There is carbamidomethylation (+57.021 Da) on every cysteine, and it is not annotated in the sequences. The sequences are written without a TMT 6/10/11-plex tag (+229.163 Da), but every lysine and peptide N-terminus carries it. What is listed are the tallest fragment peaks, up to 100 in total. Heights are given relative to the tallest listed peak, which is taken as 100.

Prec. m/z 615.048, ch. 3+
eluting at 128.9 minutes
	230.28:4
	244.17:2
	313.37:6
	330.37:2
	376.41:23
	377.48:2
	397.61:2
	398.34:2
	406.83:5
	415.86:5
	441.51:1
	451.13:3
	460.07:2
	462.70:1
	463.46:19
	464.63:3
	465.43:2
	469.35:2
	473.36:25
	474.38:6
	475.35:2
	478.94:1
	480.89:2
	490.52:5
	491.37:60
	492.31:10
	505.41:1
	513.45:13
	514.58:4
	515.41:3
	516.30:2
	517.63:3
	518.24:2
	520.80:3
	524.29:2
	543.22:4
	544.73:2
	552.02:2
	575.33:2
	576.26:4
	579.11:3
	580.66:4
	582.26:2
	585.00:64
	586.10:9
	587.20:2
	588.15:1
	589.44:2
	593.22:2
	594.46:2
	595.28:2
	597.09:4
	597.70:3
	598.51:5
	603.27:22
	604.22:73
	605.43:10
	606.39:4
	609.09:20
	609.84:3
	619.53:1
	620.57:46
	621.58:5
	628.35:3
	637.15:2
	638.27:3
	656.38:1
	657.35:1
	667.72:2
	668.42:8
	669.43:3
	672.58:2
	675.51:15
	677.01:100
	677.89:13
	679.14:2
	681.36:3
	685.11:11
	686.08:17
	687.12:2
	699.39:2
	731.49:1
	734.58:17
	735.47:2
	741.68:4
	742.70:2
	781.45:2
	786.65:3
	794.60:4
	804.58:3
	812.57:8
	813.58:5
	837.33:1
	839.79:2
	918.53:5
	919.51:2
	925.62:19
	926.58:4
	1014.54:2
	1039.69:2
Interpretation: VLAVSLINEALDK
Estimated confidence: 99%
Neutral mass: 1842.122 Da
Stretches of unproven order: V1-A3, V4-L6
Fragment annotation:
376.41,y(1)
491.37,y(2)
675.51,y(4)
804.58,y(5)
918.53,y(6)
513.45,b(3)
812.57,b(6)
406.83,b(6)++
925.62,b(7)
463.46,b(7)++
585.00,b(9)++
620.57,b(10)++
677.01,b(11)++
734.58,b(12)++
473.36,y(2)-H2O
794.60,b(6)-H2O
668.42,b(11)-H2O++ or b(11)-NH3++
609.09,p-H2O+++
377.48,y(1) isotope
492.31,y(2) isotope
514.58,b(3) isotope
813.58,b(6) isotope
919.51,y(6) isotope
926.58,b(7) isotope

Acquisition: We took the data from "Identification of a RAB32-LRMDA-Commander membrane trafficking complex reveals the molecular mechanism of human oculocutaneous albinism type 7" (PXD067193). Organism: Homo sapiens. The sample: material: GFP-trap pulldown from cultured cells; treatment: GFP-trap pull-down; method: TMT 10plex, high-pH fractionated, SPS-MS3, Proteome Discoverer result file. Digestion: trypsin. For these spectra the fragmentation method was CID. MS2 resolution: low (0.5 m/z tolerance).